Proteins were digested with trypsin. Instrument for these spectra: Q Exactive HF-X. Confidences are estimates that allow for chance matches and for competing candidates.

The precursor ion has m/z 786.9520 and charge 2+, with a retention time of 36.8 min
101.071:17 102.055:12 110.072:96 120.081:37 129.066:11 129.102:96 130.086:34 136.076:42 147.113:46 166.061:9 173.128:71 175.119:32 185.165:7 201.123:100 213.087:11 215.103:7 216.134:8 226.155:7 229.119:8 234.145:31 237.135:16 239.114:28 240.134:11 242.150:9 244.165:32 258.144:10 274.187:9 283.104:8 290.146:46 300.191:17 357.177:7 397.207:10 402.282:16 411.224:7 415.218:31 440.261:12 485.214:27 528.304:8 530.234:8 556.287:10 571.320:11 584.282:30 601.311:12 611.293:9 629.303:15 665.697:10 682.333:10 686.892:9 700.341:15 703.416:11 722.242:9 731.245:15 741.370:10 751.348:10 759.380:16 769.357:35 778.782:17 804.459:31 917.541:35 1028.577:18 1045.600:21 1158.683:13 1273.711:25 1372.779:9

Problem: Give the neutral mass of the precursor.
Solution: Taking the proton mass 1.00728 off the m/z and then multiplying by 2 gives 1571.889 Da.

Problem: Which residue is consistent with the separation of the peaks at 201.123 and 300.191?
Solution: A difference of 99.068 is observed; it matches valine (V), residue mass 99.068.

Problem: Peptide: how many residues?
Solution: Peptide length = 14 residues.

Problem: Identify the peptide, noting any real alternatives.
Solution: SLVDLQLTNNKISK (prob. 0.99)

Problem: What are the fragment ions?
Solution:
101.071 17 imm(Q)
102.055 12 n/a
110.072 96 n/a
120.081 37 n/a
129.066 11 n/a
129.102 96 y1-H2O+
130.086 34 y1-NH3+
136.076 42 n/a
147.113 46 y1+
166.061 9 n/a
173.128 71 a2+
175.119 32 n/a
185.165 7 n/a
201.123 100 b2+
213.087 11 n/a
215.103 7 n/a
216.134 8 y2-H2O+
226.155 7 n/a
229.119 8 n/a
234.145 31 y2+
237.135 16 n/a
239.114 28 n/a
240.134 11 n/a
242.150 9 n/a
244.165 32 n/a
258.144 10 n/a
274.187 9 n/a
283.104 8 n/a
290.146 46 n/a
300.191 17 b3+
357.177 7 int(DLQ)
397.207 10 b4-H2O+
402.282 16 n/a
411.224 7 n/a
415.218 31 b4+
440.261 12 n/a
485.214 27 n/a
528.304 8 b5+
530.234 8 n/a
556.287 10 n/a
571.320 11 n/a
584.282 30 n/a
601.311 12 n/a
611.293 9 n/a
629.303 15 n/a
665.697 10 n/a
682.333 10 n/a
686.892 9 y12++
700.341 15 n/a
703.416 11 y6+
722.242 9 n/a
731.245 15 n/a
741.370 10 n/a
751.348 10 n/a
759.380 16 n/a
769.357 35 n/a
778.782 17 n/a
804.459 31 y7+
917.541 35 y8+
1028.577 18 y9-NH3+
1045.600 21 y9+
1158.683 13 y10+
1273.711 25 y11+
1372.779 9 y12+

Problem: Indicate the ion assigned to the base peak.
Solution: The peak at m/z 201.123 is assigned to b2+, which represents the first 2 residues (SL), charge 1+.

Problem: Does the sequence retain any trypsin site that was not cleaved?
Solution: After K11; 1 in total.

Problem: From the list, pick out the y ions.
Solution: y1, y2, y6, y7, y8, y9, y10, y11 and y12.